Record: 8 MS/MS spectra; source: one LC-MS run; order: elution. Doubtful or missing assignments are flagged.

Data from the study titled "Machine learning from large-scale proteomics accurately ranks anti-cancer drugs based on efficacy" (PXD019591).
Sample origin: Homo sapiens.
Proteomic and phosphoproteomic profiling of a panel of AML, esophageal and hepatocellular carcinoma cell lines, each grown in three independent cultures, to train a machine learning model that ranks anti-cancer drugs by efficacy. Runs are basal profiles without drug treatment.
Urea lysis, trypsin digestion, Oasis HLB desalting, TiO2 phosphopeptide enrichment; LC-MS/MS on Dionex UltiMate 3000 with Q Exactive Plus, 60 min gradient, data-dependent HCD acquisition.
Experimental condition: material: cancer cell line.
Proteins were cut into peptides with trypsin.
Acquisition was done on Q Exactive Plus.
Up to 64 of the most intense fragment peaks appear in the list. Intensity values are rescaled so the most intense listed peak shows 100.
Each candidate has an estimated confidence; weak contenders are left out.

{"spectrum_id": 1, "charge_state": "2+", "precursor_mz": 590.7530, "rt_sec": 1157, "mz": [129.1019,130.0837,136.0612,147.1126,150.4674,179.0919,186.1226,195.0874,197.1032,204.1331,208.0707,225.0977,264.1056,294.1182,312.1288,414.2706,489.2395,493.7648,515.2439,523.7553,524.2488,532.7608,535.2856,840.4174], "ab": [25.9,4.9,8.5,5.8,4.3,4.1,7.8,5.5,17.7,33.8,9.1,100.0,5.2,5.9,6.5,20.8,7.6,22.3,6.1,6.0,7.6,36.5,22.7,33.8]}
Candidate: SHSSNSS[Phospho]PIGK
Probability correct: 60%
Other candidates: SHSS[Phospho]NSSPIGK (prob. 15%); SHSSNS[Phospho]SPIGK (prob. 15%)
Positional isomers that this scan does not fully resolve.
What each peak is, assuming the first: 129.10 y1-H2O; 130.08 y1-NH3; 147.11 y1; 186.12 y2-H2O; 197.10 a2; 204.13 y2; 225.10 b2; 294.12 b3-H2O; 312.13 b3; 414.27 y4

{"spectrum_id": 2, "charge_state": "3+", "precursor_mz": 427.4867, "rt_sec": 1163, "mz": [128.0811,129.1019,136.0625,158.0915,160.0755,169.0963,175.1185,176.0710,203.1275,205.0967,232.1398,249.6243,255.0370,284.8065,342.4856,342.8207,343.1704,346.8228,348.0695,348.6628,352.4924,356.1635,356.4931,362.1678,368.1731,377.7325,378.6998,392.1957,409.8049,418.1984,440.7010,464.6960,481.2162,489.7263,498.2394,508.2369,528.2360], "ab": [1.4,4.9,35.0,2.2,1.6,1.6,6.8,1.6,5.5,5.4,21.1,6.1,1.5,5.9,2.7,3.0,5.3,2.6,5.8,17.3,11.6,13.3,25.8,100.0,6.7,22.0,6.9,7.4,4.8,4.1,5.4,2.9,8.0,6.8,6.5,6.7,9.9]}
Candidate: S[Phospho]YS[Phospho]REHEGR
Probability correct: 90%
Other candidates: none close
What each peak is: 158.09 y1-NH3; 175.12 y1; 232.14 y2; 249.62 y4^2; 343.17 y3-H2O; 392.20 y6^2; 481.22 y4-NH3; 498.24 y4; 508.24 y8-H3PO4^2

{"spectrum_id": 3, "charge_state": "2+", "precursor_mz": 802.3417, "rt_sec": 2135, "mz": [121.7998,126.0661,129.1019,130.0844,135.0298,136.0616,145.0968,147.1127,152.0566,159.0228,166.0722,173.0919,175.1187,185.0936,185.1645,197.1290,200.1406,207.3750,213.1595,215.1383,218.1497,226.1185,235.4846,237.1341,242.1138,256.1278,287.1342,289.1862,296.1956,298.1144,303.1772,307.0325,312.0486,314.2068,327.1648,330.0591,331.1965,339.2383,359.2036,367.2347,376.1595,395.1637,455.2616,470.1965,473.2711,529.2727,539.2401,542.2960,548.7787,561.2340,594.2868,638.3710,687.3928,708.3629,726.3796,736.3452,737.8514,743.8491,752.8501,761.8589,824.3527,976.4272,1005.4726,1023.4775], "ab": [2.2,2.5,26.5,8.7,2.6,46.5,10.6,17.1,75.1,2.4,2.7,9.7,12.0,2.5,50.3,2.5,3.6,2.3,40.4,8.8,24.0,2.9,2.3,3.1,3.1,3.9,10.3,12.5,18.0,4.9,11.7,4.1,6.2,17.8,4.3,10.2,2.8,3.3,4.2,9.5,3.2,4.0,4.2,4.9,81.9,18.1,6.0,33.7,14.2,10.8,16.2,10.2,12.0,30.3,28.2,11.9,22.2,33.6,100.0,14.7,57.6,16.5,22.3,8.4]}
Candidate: VLTANS[Phospho]NPSS[Phospho]PSAAK
Probability correct: 95%
Other candidates: none close
What each peak is: 129.10 y1-H2O; 130.08 y1-NH3; 147.11 y1; 185.16 a2; 200.14 y2-H2O; 213.16 b2; 218.15 y2; 256.13 int PSA; 287.13 int TAN; 289.19 y3; 296.20 b3-H2O; 314.21 b3; 327.16 int PSAA; 367.23 b4-H2O; 455.26 y5-H2O; 473.27 y5; 542.30 y6-H3PO4; 561.23 y11-H3PO4^2; 726.38 y8-H3PO4; 824.35 y8

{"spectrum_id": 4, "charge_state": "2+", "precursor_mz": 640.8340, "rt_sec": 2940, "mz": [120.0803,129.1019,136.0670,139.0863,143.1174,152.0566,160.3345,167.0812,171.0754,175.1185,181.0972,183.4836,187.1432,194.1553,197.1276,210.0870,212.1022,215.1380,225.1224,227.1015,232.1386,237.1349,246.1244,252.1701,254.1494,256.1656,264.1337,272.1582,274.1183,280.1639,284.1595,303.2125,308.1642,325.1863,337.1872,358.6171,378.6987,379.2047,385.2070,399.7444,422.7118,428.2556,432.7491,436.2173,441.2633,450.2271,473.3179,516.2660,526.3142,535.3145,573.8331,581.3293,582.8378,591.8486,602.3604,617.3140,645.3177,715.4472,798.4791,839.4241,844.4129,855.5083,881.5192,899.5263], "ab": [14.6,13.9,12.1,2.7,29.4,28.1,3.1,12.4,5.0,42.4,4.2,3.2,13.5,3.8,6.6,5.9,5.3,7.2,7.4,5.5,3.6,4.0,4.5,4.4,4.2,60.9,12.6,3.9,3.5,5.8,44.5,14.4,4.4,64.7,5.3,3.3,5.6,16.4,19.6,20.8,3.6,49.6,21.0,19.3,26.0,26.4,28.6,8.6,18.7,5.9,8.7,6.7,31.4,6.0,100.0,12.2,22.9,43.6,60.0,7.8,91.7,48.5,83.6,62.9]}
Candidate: [Acetyl]-AGITT[Phospho]IEAVKR
Probability correct: 99%
Other candidates: none close
What each peak is: 171.08 b2; 175.12 y1; 254.15 int GIT-H2O; 256.17 a3; 272.16 int GIT; 284.16 b3; 303.21 y2; 385.21 b4; 399.74 y7-H3PO4^2; 473.32 y4; 535.31 y10-H3PO4^2; 581.33 b6-H3PO4; 591.85 p-H3PO4^2; 602.36 y5; 715.45 y6; 798.48 y7-H3PO4; 899.53 y8-H3PO4

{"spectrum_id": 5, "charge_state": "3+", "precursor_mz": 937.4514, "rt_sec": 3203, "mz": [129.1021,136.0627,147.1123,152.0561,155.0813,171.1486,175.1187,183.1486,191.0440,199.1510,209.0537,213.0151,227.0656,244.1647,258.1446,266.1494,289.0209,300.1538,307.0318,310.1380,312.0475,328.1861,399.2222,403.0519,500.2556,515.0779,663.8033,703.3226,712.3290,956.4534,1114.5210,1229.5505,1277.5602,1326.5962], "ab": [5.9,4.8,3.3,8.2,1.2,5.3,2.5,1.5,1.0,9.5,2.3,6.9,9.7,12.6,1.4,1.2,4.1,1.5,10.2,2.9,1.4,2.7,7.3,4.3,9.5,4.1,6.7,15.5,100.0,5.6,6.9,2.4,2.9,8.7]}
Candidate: LIPSVGS[Phospho]PASSTPLPPDGTGPNSTPNNR
Probability correct: 40%
Other candidates: LIPSVGSPASST[Phospho]PLPPDGTGPNSTPNNR (prob. 25%); LIPSVGSPASS[Phospho]TPLPPDGTGPNSTPNNR (prob. 10%); LIPS[Phospho]VGSPASSTPLPPDGTGPNSTPNNR (prob. 10%); none of these (prob. 15%)
Positional isomers that this scan does not fully resolve.
What each peak is, assuming the first: 155.08 int GP; 175.12 y1; 310.14 int PPD; 399.22 int STPL; 500.26 y4; 663.80 y13^2; 703.32 y14-H2O^2; 712.33 y14^2; 956.45 y9; 1114.52 y11; 1229.55 y12; 1326.60 y13

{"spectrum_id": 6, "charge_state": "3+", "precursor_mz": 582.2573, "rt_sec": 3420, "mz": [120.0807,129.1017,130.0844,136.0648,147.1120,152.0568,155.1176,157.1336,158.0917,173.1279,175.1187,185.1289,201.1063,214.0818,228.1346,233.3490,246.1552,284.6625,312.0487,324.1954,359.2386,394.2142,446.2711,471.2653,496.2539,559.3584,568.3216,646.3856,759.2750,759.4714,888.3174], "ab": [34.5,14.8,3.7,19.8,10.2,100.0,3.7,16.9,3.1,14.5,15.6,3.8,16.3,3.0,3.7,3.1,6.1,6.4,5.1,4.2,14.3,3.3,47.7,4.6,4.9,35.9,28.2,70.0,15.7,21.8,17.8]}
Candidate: S[Phospho]GSESEEAELSLSLAR
Probability correct: 35%
Other candidates: SGS[Phospho]ESEEAELSLSLAR (prob. 35%); SGSES[Phospho]EEAELSLSLAR (prob. 30%)
Positional isomers that this scan does not fully resolve.
What each peak is, assuming the first: 157.13 int LA-CO; 158.09 y1-NH3; 175.12 y1; 185.13 int LA; 214.08 b3-H3PO4; 246.16 y2; 359.24 y3; 446.27 y4; 559.36 y5; 646.39 y6; 759.28 b8-H3PO4; 759.47 y7; 888.32 b9-H3PO4

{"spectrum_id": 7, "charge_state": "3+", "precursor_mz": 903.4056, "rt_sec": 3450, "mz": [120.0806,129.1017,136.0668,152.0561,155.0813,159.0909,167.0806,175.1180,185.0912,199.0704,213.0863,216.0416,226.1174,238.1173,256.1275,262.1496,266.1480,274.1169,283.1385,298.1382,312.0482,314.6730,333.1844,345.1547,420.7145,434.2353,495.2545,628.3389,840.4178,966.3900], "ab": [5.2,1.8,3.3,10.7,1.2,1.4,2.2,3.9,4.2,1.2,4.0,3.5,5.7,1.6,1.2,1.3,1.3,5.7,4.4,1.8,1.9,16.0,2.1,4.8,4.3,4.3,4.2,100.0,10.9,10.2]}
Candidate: SWAEGPQPPTAQVY[Phospho]EFPDPPTSAR
Probability correct: 60%
Other candidates: SWAEGPQPPT[Phospho]AQVYEFPDPPTSAR (prob. 25%)
Positional isomers that this scan does not fully resolve.
What each peak is, assuming the first: 120.08 immonium F; 155.08 int GP; 159.09 immonium W; 175.12 y1; 185.09 int PD-CO; 213.09 int PD; 216.04 immonium Y(ph); 226.12 int PQ; 266.15 y5^2; 274.12 b2; 283.14 int GPQ; 314.67 y6^2; 333.18 y3; 345.15 b3; 420.71 y8^2; 434.24 y4; 495.25 int PPTAQ; 628.34 y6; 840.42 y8

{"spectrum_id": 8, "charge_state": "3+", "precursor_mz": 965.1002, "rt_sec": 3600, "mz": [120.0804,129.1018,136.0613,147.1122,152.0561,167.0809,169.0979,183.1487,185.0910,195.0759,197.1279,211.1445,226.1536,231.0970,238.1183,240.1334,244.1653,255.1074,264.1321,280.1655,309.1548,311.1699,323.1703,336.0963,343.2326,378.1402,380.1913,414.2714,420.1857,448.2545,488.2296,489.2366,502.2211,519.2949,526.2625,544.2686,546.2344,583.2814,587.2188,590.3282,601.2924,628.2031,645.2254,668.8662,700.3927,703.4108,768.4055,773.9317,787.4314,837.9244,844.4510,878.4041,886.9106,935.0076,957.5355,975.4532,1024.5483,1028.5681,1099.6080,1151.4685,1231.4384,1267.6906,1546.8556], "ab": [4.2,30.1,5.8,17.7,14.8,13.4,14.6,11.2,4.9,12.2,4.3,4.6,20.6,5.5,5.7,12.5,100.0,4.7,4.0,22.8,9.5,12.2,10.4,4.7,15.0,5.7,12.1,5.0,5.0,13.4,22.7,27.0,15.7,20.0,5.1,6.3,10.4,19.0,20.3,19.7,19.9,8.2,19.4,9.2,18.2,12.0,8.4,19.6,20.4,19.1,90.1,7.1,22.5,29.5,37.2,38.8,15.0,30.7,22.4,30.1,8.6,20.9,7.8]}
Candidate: TENGTC[Carbamidomethyl]PS[Phospho]PPQPLS[Phospho]PAAALGSGSAAAVPK
Probability correct: 65%
Other candidates: TENGT[Phospho]C[Carbamidomethyl]PSPPQPLS[Phospho]PAAALGSGSAAAVPK (prob. 35%)
Positional isomers that this scan does not fully resolve.
What each peak is, assuming the first: 129.10 y1-H2O; 147.11 y1; 169.10 int PA; 183.15 int PL-CO; 197.13 int VP; 211.14 int PL; 226.15 y2-H2O; 231.10 b2; 240.13 int PAA; 244.17 y2; 311.17 int PAAA; 323.17 int PPQ; 336.10 int S[Phospho]PA; 343.23 y3; 378.14 int PLS[Phospho]; 414.27 y4; 546.23 int PLS[Phospho]PA; 587.22 int PS[Phospho]PPQ; 645.23 b6-H2O; 668.87 y16-H3PO4^2; 700.39 y8; 773.93 y18-H3PO4^2; 787.43 y9; 844.45 y10; 935.01 y21-H3PO4^2; 957.54 y11; 1028.57 y12; 1099.61 y13; 1151.47 b11-H3PO4; 1231.44 b11-H2O; 1267.69 y15; 1546.86 y18-H3PO4